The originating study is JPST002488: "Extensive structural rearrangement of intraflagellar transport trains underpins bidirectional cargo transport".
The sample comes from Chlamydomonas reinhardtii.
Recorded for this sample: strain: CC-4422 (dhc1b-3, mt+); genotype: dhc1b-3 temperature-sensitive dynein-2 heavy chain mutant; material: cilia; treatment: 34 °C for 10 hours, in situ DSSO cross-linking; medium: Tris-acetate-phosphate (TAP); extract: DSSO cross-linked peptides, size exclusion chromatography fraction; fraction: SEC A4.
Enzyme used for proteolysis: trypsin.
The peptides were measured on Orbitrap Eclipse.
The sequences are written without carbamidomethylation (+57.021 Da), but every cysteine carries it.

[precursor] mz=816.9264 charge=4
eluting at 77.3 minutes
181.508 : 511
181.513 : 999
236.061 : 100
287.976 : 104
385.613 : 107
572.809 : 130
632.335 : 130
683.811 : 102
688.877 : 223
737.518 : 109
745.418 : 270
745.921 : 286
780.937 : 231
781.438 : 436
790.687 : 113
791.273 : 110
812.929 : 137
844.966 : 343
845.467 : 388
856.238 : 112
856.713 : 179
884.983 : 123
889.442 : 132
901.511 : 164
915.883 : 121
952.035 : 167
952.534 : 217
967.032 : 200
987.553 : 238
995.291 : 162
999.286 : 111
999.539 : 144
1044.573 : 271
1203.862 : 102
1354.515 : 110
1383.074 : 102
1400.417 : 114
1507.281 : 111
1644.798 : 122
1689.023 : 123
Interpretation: GLVNTGNTCFINATLQALIACRPFASVLSR
Match probability: 90%
Alternatives: nothing close
Mods: only the fixed ones | Mass error: -4.4 ppm | Share of listed intensity explained: 42% | From protein: ubiquitinyl hydrolase 1 (CHLRE_05g234850v5, A0A2K3DSQ8) | Species: Chlamydomonas reinhardtii | Stretches of unproven order: G1-I11, A20-R30
Fragment ions: y11²⁺ (632.34), y12²⁺ (688.88), y13²⁺ (745.42), y13²⁺+i (745.92), y14²⁺ (780.94), y14²⁺+i (781.44), y15²⁺ (844.97), y15²⁺+i (845.47), y16²⁺ (901.51), y17²⁺ (952.04), y17²⁺+i (952.53), y18²⁺ (987.55), y19²⁺ (1044.57)